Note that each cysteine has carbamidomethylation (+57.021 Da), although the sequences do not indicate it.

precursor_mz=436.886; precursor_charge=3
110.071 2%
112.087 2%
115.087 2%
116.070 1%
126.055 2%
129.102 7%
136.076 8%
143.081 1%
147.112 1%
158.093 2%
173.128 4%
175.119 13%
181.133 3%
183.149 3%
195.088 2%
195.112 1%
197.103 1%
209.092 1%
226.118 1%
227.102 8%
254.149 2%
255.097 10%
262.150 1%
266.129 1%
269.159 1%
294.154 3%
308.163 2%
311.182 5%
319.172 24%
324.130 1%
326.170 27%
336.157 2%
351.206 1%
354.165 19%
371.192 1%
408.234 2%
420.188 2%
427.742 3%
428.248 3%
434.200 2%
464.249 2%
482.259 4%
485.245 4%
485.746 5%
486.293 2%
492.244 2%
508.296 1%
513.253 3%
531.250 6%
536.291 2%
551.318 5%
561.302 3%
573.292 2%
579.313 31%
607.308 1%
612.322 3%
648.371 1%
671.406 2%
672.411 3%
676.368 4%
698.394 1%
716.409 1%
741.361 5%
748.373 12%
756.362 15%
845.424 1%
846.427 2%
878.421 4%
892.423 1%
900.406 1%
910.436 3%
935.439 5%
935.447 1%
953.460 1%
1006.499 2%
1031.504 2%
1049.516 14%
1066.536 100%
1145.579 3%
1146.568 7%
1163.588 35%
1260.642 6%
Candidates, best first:
#1 YPLGHEVNHSR: 90%
Modifications: none
Formula: C57H85N19O17
Calculated monoisotopic mass: 1307.6371 Da
Bond coverage: 9 of 10
Order not shown by the fragments: P2-L3
Peak identities: y1 = 175.12 | y2 = 262.15 | y4 = 513.25 | y5 = 612.32 | y6 = 741.36 | y7 = 878.42 | y8 = 935.45 | y10 = 1145.58 | y10^2 = 573.29 | b8 = 910.44 | y1-NH3 = 158.09 | y9-NH3 = 1031.50 | b8-H2O = 892.42 | immonium H = 110.07 | immonium R-NH3 = 112.09 | immonium Y = 136.08

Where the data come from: The protease used was trypsin. The mass spectrometer was Orbitrap Fusion Lumos.